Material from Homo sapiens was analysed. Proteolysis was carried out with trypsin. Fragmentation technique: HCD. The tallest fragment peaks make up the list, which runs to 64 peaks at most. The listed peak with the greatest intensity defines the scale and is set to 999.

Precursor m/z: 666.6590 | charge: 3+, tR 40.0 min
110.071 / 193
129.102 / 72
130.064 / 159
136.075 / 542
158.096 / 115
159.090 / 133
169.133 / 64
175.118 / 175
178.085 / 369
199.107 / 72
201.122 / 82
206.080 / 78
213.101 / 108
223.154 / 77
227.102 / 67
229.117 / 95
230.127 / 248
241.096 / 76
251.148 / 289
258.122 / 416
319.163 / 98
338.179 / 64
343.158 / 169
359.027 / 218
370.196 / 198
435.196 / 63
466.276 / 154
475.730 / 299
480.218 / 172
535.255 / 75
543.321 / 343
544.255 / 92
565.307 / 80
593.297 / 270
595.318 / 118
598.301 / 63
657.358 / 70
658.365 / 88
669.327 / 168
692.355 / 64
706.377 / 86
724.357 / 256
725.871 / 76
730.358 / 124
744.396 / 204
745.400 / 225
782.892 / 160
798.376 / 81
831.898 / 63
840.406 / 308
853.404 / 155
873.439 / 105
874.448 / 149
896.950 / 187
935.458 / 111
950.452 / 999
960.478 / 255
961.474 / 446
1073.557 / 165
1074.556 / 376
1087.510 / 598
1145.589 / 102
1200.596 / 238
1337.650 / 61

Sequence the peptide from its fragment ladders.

Since the precursor at m/z 666.6590 has charge 3+, its neutral mass is 1996.955 Da.

Reading the y ions from the C-terminus, with water plus a proton (19.018) as the start:
y1 175.118: +156.100 = R
y2 338.179: +163.061 = Y
y3 466.276: +128.097 = K
y4 595.318: +129.042 = E
y5 724.357: +129.039 = E
y6 853.404: +129.047 = E
y7 950.452: +97.048 = P
y8 1087.510: +137.058 = H
y9 1200.596: +113.086 = L/I
y10 1337.650: +137.054 = H
What is left from the last y ion to MH+: 660.31 = an unresolved gap

Take a proton (1.007) as the start and read the b series from the N-terminus:
b1 206.080: +205.073 = Y with the terminal +42.01
b2 319.163: +113.083 = L/I
b? 798.376: +479.213 = an unresolved gap

Across the two ladders, b 319.163 to the complement of y 1337.650: 342.16 = an unresolved gap

Partial sequence: (ac)-YL(342.16 Da)HLHPEEEKYR. Each L may be isoleucine.

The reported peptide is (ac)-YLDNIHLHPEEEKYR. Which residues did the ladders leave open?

342.16 Da is DNI, whose residues add up to 342.154.
Peptide mass: 1996.964 Da (calculated).

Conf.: 99%
Explained peaks: 175.12 = y1; 338.18 = y2; 466.28 = y3; 595.32 = y4; 724.36 = y5; 853.40 = y6; 950.45 = y7; 475.73 = y7^2; 1087.51 = y8; 544.26 = y8^2; 1200.60 = y9; 1337.65 = y10; 669.33 = y10^2; 725.87 = y11^2; 782.89 = y12^2; 840.41 = y13^2; 896.95 = y14^2; 598.30 = y14^3; 206.08 = b1; 319.16 = b2; 798.38 = b6; 535.26 = y8-H2O^2; 831.90 = y13-NH3^2; 178.09 = a1; 199.11 = internal PE-CO; 201.12 = internal LD-CO; 223.15 = internal IH-CO; 227.10 = internal PE; 229.12 = internal LD; 251.15 = internal IH; 343.16 = internal LDN; 480.22 = internal DNIH; 110.07 = Imm-H; 136.08 = Imm-Y